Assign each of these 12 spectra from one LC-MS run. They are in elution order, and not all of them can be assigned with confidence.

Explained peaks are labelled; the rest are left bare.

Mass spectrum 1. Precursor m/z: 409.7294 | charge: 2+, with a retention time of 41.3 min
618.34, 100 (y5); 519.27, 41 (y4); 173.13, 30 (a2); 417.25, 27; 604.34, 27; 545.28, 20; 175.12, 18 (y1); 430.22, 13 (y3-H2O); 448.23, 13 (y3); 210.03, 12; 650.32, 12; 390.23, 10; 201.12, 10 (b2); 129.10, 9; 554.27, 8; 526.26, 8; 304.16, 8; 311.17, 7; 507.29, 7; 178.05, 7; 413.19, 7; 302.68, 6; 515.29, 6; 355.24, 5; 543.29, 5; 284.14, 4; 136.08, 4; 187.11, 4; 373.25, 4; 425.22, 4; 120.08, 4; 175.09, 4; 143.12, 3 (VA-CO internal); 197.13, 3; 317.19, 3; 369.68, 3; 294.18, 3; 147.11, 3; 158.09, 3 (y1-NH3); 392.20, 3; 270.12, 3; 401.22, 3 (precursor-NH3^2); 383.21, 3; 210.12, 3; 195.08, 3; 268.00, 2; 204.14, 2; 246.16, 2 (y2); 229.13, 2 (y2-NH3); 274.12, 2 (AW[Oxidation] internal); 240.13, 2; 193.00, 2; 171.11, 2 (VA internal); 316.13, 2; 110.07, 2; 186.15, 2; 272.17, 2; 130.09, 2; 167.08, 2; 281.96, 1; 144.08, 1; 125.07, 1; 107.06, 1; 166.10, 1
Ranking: {"SIVAW[Oxidation]AR": "90%"}
Precursor mass error: -0.5 ppm
Matched intensity: 47%
Precursor neutral mass: 817.444 Da
Stretches of unproven order: S1-I2

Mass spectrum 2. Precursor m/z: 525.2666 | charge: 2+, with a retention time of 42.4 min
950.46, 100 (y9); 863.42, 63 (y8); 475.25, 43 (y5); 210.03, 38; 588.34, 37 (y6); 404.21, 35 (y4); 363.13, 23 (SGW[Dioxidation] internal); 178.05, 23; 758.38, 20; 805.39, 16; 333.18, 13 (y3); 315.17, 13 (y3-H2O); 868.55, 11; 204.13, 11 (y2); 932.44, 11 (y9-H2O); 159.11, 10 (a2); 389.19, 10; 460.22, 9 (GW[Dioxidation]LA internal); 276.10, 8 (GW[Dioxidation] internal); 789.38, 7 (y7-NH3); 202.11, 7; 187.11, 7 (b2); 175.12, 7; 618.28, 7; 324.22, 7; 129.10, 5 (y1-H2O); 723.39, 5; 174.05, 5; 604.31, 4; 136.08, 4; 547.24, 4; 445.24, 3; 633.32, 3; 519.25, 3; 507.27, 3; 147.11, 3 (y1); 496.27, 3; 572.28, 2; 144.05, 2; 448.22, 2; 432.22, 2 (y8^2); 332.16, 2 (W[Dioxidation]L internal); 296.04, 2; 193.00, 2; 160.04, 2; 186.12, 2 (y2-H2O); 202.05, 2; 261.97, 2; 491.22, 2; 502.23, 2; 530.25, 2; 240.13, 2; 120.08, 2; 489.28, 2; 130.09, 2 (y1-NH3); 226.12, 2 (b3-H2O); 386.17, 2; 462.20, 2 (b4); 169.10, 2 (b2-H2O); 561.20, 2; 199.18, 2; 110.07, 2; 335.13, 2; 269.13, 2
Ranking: {"VSGW[Dioxidation]LAAEGK": "90%"}
Precursor mass error: -0.3 ppm
Matched intensity: 65%
Precursor neutral mass: 1048.519 Da
Stretches of unproven order: G3-W4

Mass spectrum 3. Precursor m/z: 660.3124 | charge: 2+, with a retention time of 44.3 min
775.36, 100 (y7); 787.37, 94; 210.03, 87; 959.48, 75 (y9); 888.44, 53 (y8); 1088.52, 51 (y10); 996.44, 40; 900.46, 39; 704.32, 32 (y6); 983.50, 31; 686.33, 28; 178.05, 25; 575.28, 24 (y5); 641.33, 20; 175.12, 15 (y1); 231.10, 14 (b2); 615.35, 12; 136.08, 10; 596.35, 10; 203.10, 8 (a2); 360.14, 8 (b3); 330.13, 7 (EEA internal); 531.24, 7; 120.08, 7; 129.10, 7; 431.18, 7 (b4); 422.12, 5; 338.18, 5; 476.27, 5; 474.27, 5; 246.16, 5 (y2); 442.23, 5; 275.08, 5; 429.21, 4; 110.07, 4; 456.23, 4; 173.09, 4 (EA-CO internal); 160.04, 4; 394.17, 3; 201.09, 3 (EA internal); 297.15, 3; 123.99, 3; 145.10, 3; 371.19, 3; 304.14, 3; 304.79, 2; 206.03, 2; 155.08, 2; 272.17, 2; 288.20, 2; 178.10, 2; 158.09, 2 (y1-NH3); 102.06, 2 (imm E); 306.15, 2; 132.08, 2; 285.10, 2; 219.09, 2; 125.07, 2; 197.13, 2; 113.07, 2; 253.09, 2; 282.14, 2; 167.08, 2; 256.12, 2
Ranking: {"TEEALAEAEEAR picked at isotope +1": "99%"}
Matched intensity: 45%
Precursor neutral mass: 1318.610 Da (M+1 peak)
Stretches of unproven order: T1-E2, A8-E10

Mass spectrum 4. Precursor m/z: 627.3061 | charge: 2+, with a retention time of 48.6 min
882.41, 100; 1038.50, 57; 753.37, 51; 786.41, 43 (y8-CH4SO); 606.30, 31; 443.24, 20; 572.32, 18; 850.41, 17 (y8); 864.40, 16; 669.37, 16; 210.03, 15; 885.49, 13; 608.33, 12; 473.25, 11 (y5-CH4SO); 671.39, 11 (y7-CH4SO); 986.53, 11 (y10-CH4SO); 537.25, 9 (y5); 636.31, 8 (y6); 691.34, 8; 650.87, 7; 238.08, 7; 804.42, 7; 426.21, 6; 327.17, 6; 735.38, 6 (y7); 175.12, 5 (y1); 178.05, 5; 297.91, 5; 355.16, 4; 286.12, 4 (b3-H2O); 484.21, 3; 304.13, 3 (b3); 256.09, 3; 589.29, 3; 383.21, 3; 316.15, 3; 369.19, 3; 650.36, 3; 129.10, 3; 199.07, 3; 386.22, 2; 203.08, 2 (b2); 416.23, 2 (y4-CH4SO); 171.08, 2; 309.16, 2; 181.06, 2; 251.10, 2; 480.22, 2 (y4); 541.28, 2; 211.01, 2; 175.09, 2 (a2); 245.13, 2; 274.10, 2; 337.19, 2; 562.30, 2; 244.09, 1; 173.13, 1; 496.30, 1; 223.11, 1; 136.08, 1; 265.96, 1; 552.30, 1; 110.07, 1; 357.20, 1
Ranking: {"MATVDVVGSAM[Oxidation]R picked at isotope +1": "90%"}
Matched intensity: 23%
Precursor neutral mass: 1252.598 Da (M+1 peak)
Stretches of unproven order: M1-A2, S9-M11

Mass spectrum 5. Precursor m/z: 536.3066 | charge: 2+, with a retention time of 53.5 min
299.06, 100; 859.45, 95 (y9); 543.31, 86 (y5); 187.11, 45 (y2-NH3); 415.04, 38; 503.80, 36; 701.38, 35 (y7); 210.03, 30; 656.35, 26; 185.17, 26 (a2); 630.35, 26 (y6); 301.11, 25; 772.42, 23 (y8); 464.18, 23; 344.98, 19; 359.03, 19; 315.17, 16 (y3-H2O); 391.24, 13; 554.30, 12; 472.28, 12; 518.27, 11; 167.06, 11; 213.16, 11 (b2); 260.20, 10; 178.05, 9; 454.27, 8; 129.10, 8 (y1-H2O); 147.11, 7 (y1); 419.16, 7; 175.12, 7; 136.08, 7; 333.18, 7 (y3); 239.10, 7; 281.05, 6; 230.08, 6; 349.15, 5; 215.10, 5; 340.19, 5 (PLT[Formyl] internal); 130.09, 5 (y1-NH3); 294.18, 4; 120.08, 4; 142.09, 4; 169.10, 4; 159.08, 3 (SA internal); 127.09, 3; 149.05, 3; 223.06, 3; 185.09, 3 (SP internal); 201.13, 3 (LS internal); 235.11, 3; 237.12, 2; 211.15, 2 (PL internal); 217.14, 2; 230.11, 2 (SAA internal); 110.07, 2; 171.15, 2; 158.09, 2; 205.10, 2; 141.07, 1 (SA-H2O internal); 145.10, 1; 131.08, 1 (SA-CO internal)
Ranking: {"VLSAASPLT[Formyl]GK": "85%", "another sequence or form": "15%"}
Precursor mass error: +1.4 ppm
Matched intensity: 45%
Precursor neutral mass: 1070.599 Da
Stretches of unproven order: V1-L2, P7-L8, T9-G10

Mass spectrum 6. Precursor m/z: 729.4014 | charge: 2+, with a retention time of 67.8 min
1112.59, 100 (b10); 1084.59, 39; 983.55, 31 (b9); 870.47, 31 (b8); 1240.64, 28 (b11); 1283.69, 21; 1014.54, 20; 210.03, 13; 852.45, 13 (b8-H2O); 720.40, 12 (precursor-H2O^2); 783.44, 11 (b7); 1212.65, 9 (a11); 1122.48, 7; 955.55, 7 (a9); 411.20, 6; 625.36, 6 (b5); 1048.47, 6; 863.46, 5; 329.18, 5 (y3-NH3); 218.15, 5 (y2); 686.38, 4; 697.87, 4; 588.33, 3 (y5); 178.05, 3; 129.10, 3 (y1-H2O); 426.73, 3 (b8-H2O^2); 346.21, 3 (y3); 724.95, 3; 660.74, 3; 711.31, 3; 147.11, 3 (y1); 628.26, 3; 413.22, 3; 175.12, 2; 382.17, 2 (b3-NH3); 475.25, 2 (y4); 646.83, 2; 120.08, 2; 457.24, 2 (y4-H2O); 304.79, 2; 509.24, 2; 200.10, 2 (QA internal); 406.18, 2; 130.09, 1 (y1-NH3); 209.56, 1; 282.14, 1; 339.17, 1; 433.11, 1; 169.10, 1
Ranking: {"[Acetyl]-ARELLSASLEQAK": "75%", "another sequence or form": "25%"}
Precursor neutral mass: 1456.788 Da

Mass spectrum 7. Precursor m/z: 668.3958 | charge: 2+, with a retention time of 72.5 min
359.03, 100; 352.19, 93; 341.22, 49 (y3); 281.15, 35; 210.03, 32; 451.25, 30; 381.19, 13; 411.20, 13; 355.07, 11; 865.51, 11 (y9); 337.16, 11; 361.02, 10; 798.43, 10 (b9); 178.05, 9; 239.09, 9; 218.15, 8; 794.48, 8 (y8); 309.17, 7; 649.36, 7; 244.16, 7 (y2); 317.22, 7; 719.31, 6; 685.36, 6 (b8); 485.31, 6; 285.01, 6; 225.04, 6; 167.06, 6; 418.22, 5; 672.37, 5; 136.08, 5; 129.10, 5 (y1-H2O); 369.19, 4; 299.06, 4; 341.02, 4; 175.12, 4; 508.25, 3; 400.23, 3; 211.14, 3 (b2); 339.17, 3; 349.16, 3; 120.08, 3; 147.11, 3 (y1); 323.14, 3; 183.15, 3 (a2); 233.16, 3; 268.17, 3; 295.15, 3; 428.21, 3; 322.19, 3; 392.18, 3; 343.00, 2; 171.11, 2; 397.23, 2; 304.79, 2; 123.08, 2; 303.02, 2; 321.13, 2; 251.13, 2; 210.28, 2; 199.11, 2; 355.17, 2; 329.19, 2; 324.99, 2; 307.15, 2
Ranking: {"LPTSAASGLPVPPK picked at isotope +1": "90%"}
Matched intensity: 17%
Precursor neutral mass: 1334.777 Da (M+1 peak)
Stretches of unproven order: L1-P2, T3-A5, S7-G8, P10-V11

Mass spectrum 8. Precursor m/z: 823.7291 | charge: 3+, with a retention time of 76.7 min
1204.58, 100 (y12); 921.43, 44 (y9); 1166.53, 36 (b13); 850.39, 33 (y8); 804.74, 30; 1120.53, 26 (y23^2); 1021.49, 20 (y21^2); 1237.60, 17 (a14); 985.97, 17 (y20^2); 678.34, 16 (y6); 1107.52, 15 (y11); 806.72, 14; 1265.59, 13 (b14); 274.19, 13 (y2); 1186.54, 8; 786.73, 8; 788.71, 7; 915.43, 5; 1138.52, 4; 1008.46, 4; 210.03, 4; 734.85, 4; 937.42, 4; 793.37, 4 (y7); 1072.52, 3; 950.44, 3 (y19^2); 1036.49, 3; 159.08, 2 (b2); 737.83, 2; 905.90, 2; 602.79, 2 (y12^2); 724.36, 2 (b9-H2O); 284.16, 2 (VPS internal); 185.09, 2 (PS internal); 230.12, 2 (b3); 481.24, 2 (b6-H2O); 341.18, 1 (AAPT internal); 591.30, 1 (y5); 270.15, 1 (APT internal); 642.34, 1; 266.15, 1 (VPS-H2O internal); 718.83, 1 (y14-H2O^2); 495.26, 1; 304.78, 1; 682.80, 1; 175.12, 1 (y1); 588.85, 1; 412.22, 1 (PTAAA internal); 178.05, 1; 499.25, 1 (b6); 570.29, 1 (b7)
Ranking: {"SAAPTAAATSVSEVPSVAGDSTTDVR and a sodium ion in place of a proton (+21.982 Da), position not fixed by the fragments": "90%"}
Precursor neutral mass: 2468.165 Da

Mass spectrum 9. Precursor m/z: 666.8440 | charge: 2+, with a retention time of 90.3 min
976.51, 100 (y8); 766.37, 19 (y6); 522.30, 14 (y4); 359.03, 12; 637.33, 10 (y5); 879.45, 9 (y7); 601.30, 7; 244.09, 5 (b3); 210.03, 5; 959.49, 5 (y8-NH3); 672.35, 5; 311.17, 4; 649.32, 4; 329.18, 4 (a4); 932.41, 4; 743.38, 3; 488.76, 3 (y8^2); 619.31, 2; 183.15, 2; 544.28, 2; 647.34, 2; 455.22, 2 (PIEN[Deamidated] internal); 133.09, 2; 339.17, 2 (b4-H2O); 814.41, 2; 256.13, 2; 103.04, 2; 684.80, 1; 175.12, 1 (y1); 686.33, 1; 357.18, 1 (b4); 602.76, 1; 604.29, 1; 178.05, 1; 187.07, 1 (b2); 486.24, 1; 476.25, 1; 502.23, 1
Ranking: {"ADGIPIEN[Deamidated]YIAR": "99%"}
Precursor mass error: +1.0 ppm
Matched intensity: 72%
Precursor neutral mass: 1331.673 Da
Stretches of unproven order: A1-D2, Y9-A11

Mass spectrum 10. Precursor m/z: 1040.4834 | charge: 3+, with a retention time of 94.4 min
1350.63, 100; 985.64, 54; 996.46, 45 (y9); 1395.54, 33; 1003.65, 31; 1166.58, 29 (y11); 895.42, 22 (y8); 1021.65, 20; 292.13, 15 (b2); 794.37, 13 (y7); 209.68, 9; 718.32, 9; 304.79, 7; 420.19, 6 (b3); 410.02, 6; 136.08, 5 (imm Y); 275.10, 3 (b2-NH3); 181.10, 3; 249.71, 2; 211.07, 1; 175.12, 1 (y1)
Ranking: {"YQQPPGEGETQHDLASDVAVTTTSSSWAR picked at isotope +1": "85%", "another sequence or form": "15%"}
Matched intensity: 34%
Precursor neutral mass: 3118.428 Da (M+1 peak)
Stretches of unproven order: Y1-Q2, P4-V18, A19-V20, T23-A28

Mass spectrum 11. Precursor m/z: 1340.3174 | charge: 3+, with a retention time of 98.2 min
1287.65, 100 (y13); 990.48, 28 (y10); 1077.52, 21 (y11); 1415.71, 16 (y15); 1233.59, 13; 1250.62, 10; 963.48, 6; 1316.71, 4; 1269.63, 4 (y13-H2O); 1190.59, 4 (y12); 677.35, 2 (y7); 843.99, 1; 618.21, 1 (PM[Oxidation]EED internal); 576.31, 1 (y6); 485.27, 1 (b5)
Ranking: {"SLVNALAPKPEPVEGEPEPM[Oxidation]EEDGAGAPLSPSETSATAAR picked at isotope +1": "55%", "another sequence or form": "45%"}
Precursor neutral mass: 4017.930 Da (M+1 peak)

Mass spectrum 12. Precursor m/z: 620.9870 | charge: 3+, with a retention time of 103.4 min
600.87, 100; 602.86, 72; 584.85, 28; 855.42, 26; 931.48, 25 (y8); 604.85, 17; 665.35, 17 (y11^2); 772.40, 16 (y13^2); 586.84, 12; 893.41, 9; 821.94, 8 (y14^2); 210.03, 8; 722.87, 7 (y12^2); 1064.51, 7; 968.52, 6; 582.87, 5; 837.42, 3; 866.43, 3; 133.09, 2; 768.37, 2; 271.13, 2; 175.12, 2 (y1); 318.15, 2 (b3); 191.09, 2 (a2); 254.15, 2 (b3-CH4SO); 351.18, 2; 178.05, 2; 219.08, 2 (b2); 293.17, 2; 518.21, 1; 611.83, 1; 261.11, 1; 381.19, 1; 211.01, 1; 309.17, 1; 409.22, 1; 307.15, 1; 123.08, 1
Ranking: {"M[Oxidation]AVVDLERPPAW[Oxidation]FAAR": "35%", "another sequence or form": "65%"}
Precursor neutral mass: 1859.939 Da

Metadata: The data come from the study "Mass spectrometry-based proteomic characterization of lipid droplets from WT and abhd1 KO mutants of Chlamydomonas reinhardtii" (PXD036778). The sample comes from Chlamydomonas reinhardtii. Experimental condition: material: isolated lipid droplets; treatment: nitrogen starvation; genotype: abhd1-1 knockout. The peptides come from proteins digested with trypsin. Acquisition instrument: Q Exactive HF.